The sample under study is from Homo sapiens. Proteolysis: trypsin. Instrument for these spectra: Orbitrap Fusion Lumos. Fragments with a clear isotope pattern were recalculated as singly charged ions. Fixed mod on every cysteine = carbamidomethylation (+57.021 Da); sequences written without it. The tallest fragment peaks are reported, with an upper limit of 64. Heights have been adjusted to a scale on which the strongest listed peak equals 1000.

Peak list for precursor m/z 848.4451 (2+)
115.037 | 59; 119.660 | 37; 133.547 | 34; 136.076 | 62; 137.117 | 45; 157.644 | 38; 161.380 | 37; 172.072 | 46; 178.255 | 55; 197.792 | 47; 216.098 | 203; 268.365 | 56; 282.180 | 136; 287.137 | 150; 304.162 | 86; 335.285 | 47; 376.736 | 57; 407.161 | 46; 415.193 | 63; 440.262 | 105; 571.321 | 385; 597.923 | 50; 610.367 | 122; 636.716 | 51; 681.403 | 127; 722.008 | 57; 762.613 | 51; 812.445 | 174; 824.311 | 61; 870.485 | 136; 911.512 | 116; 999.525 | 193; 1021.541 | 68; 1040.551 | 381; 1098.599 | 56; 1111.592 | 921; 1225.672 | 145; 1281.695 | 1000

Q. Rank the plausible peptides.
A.
- SGAAQGLAEVMAGLGVEK(+8): confident, 99%

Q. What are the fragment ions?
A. 137.117 -> y1-H2O | 216.098 -> b3 | 287.137 -> b4 | 415.193 -> b5 | 440.262 -> y4 | 610.367 -> y6 | 681.403 -> y7 | 812.445 -> y8 | 911.512 -> y9 | 1040.551 -> y10 | 1111.592 -> y11 | 1281.695 -> y13